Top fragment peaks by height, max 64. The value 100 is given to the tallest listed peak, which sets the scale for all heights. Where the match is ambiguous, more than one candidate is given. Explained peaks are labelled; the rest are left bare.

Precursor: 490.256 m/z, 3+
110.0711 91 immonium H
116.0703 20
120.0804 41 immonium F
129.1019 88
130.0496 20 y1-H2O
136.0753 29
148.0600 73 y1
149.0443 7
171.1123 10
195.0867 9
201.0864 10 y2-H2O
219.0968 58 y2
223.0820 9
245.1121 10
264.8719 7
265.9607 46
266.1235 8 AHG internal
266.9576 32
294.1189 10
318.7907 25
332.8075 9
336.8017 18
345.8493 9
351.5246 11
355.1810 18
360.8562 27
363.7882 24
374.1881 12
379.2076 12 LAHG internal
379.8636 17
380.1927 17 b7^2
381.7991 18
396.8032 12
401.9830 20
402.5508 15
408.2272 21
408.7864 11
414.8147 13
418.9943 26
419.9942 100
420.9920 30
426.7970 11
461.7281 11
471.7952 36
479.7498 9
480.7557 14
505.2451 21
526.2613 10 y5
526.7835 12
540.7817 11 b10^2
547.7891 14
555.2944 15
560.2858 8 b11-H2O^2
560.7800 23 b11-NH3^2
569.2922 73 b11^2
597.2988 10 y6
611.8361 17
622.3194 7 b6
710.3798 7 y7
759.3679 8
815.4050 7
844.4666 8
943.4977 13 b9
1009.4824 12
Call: KSTFSAHLAHGLAE (0.99)
Taxon: Homo sapiens
Stretches of unproven order: K1-A6

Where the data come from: organism=Homo sapiens. Conditions of this sample: material: tumor tissue; clinical group: clear cell renal cell carcinoma; extract: HLA class II peptides (Tü39 and L243 immunoprecipitation). No enzymatic digestion preceded the measurement of these peptides. Instrument and fragmentation method: LTQ Orbitrap, HCD.